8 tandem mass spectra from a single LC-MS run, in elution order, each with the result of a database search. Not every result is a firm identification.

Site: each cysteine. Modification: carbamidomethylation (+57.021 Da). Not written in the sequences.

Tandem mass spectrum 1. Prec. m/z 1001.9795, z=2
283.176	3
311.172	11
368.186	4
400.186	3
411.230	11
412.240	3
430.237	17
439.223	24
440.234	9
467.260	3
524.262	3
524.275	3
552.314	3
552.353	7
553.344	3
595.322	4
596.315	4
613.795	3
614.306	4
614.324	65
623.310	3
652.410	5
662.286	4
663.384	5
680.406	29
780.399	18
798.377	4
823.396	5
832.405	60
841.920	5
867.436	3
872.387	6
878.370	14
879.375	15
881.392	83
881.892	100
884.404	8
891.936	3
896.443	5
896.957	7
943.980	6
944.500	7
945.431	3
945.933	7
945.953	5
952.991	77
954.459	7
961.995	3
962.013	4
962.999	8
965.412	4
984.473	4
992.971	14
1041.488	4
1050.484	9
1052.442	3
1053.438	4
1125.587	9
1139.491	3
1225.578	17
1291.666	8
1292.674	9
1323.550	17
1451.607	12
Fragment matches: y4+ at 430.237, y6+ at 614.324, y8+ at 878.370, y9+ at 965.412, y10+ at 1052.442, y11+ at 1139.491, y13+ at 1323.550, y13++ at 662.286, y15+ at 1451.607, y19++ at 881.392, y20++ at 945.431, b6+ at 552.353, b8+ at 680.406, b13+ at 1125.587, y6-H2O+ at 596.315, y8-H3PO4+ at 780.399, y9-H3PO4+ at 867.436, y10-H3PO4+ at 954.459, y11-H3PO4+ at 1041.488, y13-H3PO4+ at 1225.578, y19-H3PO4++ at 832.405, y19-H2O++ at 872.387, y20-H3PO4++ at 896.443, b8-NH3+ at 663.384, b11-H2O++ at 467.260, b15-H3PO4+ at 1291.666, a8+ at 652.410, p-H3PO4++ at 952.991, p-H2O++ at 992.971, internal KPG at 283.176, internal PGGV at 311.172, y8+ 13C at 879.375, y19++ 13C at 881.892, y10+ 13C at 1053.438, b15-H3PO4+ 13C at 1292.674
Assignment: LKPGGVGAPSSSSPS[Phospho]PSPSAR
Confidence: 98%

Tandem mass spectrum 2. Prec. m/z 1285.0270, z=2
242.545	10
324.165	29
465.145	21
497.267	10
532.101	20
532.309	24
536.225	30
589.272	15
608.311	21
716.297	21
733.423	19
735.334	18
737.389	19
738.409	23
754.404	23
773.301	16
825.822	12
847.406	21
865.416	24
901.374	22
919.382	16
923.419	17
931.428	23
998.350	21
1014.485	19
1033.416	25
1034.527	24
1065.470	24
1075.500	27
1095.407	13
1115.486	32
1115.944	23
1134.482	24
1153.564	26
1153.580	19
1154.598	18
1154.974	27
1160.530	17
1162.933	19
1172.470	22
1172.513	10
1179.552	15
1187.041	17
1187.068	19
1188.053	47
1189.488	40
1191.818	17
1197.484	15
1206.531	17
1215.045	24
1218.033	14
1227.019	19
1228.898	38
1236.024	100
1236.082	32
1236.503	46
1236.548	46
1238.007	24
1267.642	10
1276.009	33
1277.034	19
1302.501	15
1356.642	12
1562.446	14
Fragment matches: none
Assignment: unassigned

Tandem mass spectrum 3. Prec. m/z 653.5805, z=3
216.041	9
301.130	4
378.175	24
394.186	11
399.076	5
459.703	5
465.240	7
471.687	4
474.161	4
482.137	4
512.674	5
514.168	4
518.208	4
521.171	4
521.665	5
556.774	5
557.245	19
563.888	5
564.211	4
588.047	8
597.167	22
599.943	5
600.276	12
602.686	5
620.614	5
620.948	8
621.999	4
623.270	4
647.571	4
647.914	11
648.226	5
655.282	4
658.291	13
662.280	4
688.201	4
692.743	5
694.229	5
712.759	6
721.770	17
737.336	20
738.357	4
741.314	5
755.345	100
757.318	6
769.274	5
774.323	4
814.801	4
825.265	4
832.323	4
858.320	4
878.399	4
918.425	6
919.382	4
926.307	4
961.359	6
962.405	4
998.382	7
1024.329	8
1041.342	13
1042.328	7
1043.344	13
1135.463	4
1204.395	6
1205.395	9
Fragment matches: y3+ at 394.186, y4+ at 557.245, y5+ at 658.291, y6+ at 755.345, y6++ at 378.175, y7++ at 459.703, b4+ at 597.167, b5+ at 694.229, b6+ at 825.265, b8+ at 1041.342, b8++ at 521.171, b9+ at 1204.395, y6-H2O+ at 737.336, y12-H2O++ at 741.314, b11-H2O++ at 692.743, p-H2O+++ at 647.571, p-NH3+++ at 647.914, internal YH at 301.130, internal PTYHT at 600.276, immonium Y(ph) at 216.041
Assignment: DTY[Phospho]HPMSEYPTYHTH
Confidence: 60%
Runners-up: DTYHPMS[Phospho]EYPTYHTH (prob. 30%)
The doubt is over which residue is modified.

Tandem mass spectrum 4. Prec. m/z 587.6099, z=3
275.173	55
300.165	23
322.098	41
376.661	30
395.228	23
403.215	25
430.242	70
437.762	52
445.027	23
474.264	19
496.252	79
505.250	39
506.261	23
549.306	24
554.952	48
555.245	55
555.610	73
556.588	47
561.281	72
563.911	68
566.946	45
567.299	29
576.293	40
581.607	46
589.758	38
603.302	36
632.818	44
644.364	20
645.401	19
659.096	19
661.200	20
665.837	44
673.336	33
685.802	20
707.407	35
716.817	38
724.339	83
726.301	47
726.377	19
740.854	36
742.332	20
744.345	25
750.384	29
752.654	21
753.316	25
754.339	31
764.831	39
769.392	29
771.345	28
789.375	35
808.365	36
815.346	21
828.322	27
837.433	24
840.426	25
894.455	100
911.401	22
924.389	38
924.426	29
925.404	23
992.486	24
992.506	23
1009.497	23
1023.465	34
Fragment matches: y4+ at 430.242, y5+ at 561.281, y6+ at 724.339, y7+ at 837.433, y8+ at 894.455, y9++ at 496.252, y12++ at 685.802, y13++ at 754.339, b8+ at 924.426, b4-H3PO4+ at 474.264, b6-NH3+ at 753.316, b6-H2O++ at 376.661, p-H3PO4+++ at 554.952, p-H2O+++ at 581.607
Assignment: RPHT[Phospho]PTPGIYMGRPT
Confidence: 75%
Runners-up: RPHTPT[Phospho]PGIYMGRPT (prob. 20%)
The doubt is over which residue is modified.

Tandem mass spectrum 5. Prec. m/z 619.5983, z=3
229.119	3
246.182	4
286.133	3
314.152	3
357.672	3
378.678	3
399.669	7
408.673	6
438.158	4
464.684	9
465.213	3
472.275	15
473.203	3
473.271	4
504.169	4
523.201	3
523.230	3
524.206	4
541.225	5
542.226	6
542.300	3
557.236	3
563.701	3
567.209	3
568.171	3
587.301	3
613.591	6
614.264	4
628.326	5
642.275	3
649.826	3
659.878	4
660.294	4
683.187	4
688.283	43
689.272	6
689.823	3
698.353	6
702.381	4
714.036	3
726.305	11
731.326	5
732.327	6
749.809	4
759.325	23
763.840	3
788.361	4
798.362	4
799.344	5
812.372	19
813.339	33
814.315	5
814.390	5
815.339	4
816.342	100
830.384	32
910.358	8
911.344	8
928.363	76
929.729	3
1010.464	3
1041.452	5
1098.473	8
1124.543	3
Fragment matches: y2+ at 246.182, y4+ at 472.275, y6+ at 726.305, y7+ at 813.339, y8+ at 928.363, y8++ at 464.684, y9+ at 1041.452, y10+ at 1098.473, b6+ at 541.225, b7+ at 688.283, b8+ at 759.325, b9+ at 816.342, b9++ at 408.673, b10++ at 465.213, y6-H3PO4+ at 628.326, y8-H3PO4+ at 830.384, y8-H2O+ at 910.358, y8-NH3+ at 911.344, y17-H3PO4++ at 814.390, b6-H2O+ at 523.201, b9-H2O++ at 399.669, b12-H2O++ at 557.236, a7+ at 660.294, a8+ at 731.326, p-H2O+++ at 613.591, internal ID at 229.119
Assignment: MHGGTGFAGIDSSS[Phospho]PEVK
Confidence: 80%
Runners-up: MHGGTGFAGIDSS[Phospho]SPEVK (prob. 15%)
The doubt is over which residue is modified.

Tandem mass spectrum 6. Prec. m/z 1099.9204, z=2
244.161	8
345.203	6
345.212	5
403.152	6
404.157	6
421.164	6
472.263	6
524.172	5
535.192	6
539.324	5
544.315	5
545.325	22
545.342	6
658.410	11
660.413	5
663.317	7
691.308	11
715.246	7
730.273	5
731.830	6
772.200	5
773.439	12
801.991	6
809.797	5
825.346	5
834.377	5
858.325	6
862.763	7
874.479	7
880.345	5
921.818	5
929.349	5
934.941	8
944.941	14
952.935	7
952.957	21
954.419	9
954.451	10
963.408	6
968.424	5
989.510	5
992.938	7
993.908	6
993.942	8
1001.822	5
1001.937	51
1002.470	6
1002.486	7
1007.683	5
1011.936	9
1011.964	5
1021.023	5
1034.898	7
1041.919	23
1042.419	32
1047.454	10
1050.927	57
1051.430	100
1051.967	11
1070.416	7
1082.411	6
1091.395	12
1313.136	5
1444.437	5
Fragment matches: y3+ at 345.212, y5+ at 545.325, y6+ at 658.410, y7+ at 773.439, y8+ at 874.479, y9+ at 989.510, b6-H3PO4+ at 691.308, b14-NH3++ at 862.763, b16-H3PO4++ at 929.349, p-H3PO4++ at 1050.927, p-NH3++ at 1091.395, p-H3PO4++ 13C at 1051.430
Assignment: S[Phospho]YSRQSS[Phospho]SS[Phospho]DTDLSLTPK
Confidence: 25%
Runners-up: S[Phospho]YSRQSS[Phospho]S[Phospho]SDTDLSLTPK (prob. 20%); S[Phospho]YSRQSSS[Phospho]S[Phospho]DTDLSLTPK (prob. 10%)
The doubt is over which residue is modified.

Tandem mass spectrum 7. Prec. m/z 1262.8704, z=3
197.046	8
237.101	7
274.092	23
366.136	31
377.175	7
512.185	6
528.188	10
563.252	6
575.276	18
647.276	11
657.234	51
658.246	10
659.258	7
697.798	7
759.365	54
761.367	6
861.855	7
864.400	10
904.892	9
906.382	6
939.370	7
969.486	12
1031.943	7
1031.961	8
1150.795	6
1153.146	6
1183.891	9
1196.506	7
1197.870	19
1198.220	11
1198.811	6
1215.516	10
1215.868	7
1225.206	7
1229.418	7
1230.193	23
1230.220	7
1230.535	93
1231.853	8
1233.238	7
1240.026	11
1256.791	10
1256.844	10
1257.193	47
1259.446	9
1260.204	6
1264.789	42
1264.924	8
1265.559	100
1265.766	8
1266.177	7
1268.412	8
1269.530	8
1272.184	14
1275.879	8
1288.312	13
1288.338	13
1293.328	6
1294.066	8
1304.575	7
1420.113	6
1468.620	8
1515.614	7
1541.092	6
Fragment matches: none
Assignment: unknown

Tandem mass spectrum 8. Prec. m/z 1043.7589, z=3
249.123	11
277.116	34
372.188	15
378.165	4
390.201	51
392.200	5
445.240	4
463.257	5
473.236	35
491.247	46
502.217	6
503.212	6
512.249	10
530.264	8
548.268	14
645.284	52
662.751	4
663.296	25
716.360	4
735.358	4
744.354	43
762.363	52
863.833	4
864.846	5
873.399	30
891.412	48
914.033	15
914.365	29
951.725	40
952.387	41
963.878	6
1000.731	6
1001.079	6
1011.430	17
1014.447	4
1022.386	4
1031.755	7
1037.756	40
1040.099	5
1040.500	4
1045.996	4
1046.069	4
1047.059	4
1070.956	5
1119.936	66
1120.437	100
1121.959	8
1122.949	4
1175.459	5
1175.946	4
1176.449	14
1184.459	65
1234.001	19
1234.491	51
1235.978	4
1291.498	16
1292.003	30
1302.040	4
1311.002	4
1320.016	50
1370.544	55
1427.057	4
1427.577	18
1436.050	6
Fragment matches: y18++ at 1119.936, y19++ at 1184.459, y20++ at 1234.001, y21++ at 1291.498, y22++ at 1320.016, y23++ at 1370.544, y23+++ at 914.033, y24++ at 1427.057, y24+++ at 951.725, b2+ at 277.116, b3+ at 390.201, b4+ at 491.247, b5+ at 548.268, b6+ at 663.296, b7+ at 762.363, b8+ at 891.412, b19++ at 1120.437, y18-H3PO4++ at 1070.956, y19-H2O++ at 1175.459, y19-NH3++ at 1175.946, y22-H2O++ at 1311.002, b3-H2O+ at 372.188, b4-H2O+ at 473.236, b5-H2O+ at 530.264, b6-H2O+ at 645.284, b7-H2O+ at 744.354, b8-H2O+ at 873.399, a2+ at 249.123, a4+ at 463.257, p-H2O+++ at 1037.756, y23+++ 13C at 914.365, y21++ 13C at 1292.003
Assignment: EFITGDVEPTDAESEWHS[Phospho]ENEEEEKL
Confidence: 65%
Runners-up: EFITGDVEPTDAES[Phospho]EWHSENEEEEKL (prob. 20%)
The doubt is over which residue is modified.

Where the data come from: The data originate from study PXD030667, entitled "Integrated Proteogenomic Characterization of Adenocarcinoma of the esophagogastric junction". Organism of origin: Homo sapiens. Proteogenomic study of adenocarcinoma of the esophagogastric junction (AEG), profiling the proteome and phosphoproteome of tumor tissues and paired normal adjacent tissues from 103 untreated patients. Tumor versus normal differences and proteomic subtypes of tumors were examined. Enzyme used for proteolysis: trypsin. Data were collected on autoflex.